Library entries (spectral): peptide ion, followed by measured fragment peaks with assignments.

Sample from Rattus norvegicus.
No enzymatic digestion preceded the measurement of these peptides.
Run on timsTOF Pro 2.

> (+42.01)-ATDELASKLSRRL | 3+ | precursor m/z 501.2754
312.1140 2 b3-H2O
346.1210 3 int(TDE)
429.9090 2 y11+++
441.1550 3 b4-H2O
452.2570 2
459.1700 2 b4
489.2690 5
489.9340 3
514.3070 4 y4-NH3
627.3850 5 y5-NH3
649.3570 1
746.4540 2
756.4860 1
817.5270 5
842.5180 2 y7-NH3
859.5540 6 y7
860.5360 3
913.5570 1 y8-NH3
930.5770 32 y8
1001.5310 18
1041.5940 1
1043.6541 41 y9
1059.6180 10
1137.6580 3
1154.6810 12 y10-H2O
1172.6960 75 y10
1174.6689 8
1175.3149 1
1182.6660 1
1251.6949 2
1258.6650 2
1269.7140 14 y11-H2O
1271.7061 2
1275.6880 12
1287.7260 89 y11
1313.6970 2
1344.7480 1
1370.7531 18 b12
1388.7700 100 y12
1483.8060 31
Certainty: 0.99

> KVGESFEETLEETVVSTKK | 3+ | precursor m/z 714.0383
463.2740 4 y4
551.7680 1 b10-H2O++
562.3470 7 y5
625.2900 1 b11++
648.3250 3 b6
661.4150 4 y6
690.3270 1
699.3340 1
731.3320 2 b13-H2O++
762.4620 9 y7
777.3700 3 b7
781.8520 1
863.9450 1 y15++
873.5040 1 y8-H2O
889.3830 1 b8-NH3
891.5090 10 y8
906.4130 6 b8
989.4480 7 b9-H2O
1002.5360 4 y9-H2O
1007.4590 11 b9
1020.5480 12 y9
1102.5330 1 b10-H2O
1120.5439 5 b10
1133.6260 4 y10
1249.5850 3 b11
1378.6340 1 b12
1894.9050 1 y17-H2O
1912.9449 6 y17
1993.9910 2 b18
2011.9960 5 y18
2122.0549 17
2124.0759 2
2138.1101 2
2140.0811 100 precursor
Certainty: 0.99

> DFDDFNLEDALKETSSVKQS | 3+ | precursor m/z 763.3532
235.1090 13 a2
263.1000 7 b2
362.1980 3 y3
378.1260 8 b3
493.1480 7 b4
548.2940 3 y5
577.2370 3
611.2880 3
612.2240 4 a5
635.3280 6 y6
640.2170 3 b5
719.3700 3 y7-NH3
725.0120 3 y19+++
736.3790 4 y7
755.2670 4
760.4210 7
816.3920 3 y15-NH3++
865.4130 4 y8
993.5180 5 y9
1013.2620 3
1028.4890 3
1292.6360 7 y12
1339.6281 4
1421.6650 11 y13
1517.7590 3 y14-NH3
1525.6810 18
1534.7880 15 y14
1648.8311 21 y15
1654.4670 3
1778.8730 3 y16-NH3
1795.9020 23 y16
1893.8950 6 y17-NH3
1910.9260 28 y17
1920.9170 6
1990.8770 5
2008.9270 14 y18-NH3
2025.9410 100 y18
2107.0510 9
2182.9951 9 b19
2269.9910 5
Certainty: 0.99

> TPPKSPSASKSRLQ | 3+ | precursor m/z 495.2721
313.1840 6 int(PKS)
316.1990 3 y5++
375.2200 5
503.2840 22 y4
521.7750 5 y10-H2O++
551.3030 4
571.2810 3
590.3330 3 b6-H2O
595.3270 3
631.3750 9 y5
634.3490 8 y12-H2O++
634.8470 14 y12-NH3++
665.3510 3
700.4020 4 y6-H2O
701.3920 5 y6-NH3
718.4130 20 y6
789.4530 11 y7
801.4290 3
827.4570 3
858.4750 5 y8-H2O
862.4680 3
876.4820 9 y8
886.5000 3
915.4660 3
943.5230 5
951.4890 3
956.5120 4 y9-NH3
973.5320 51 y9
1018.5060 3
1042.5601 4 y10-H2O
1060.5660 57 y10
1157.6500 4
1171.6281 4 y11-NH3
1188.6639 21 y11
1285.7061 100 y12
1364.7230 5
1382.7650 44 y13
1483.8020 4 precursor
1722.9630 4
2314.2529 3
Certainty: 0.99